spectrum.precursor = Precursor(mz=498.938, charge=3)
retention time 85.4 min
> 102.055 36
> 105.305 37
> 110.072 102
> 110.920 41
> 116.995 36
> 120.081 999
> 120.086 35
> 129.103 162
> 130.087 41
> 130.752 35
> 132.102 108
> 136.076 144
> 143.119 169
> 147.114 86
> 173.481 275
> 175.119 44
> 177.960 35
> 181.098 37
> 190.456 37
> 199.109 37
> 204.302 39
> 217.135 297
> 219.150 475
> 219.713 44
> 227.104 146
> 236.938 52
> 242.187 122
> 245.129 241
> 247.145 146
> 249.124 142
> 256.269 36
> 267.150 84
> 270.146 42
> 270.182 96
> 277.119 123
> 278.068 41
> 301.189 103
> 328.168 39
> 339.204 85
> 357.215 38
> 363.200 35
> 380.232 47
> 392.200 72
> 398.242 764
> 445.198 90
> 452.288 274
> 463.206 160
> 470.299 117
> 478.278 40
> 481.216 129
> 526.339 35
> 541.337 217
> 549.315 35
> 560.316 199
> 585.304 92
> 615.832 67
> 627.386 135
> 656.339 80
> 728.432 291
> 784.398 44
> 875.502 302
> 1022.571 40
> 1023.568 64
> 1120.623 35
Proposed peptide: VFEPFFTTKPPGK
Probability correct: 99%
PTMs: none | Molecular formula: C74H107N15O18 | Calculated mass: 1493.7919 Da | Share of listed intensity explained: 60% | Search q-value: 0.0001 | Protein: histidine kinase (DVU_2546, Q728Q7) | Location: 456-468 | Protein's organism: Nitratidesulfovibrio vulgaris | Observed mass: 1493.792 Da | Stretches of unproven order: V1-F2, P11-G12
Assigned peaks:
  120.08 immonium F
  398.24 y4
  219.15 a2
  875.50 y8
  217.14 PF-28 internal
  728.43 y7
  245.13 PF internal
  560.32 y10^2
  129.10 y1-18
  247.15 b2
  227.10 EP internal
  249.12 FT internal
  627.39 y6
  277.12 FE internal
  301.19 y3
  147.11 y1
  392.20 PFF internal
  615.83 y11-18^2
  380.23 y4-18
  130.09 y1-17
  1022.57 y9
  199.11 EP-28 internal
  102.06 immonium E
  526.34 y5

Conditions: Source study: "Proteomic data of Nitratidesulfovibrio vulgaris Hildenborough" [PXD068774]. The sample under study is from Nitratidesulfovibrio vulgaris str. Hildenborough. Peptides were produced with trypsin as the protease. Peptides were fragmented with HCD and the spectra were recorded on Orbitrap Fusion.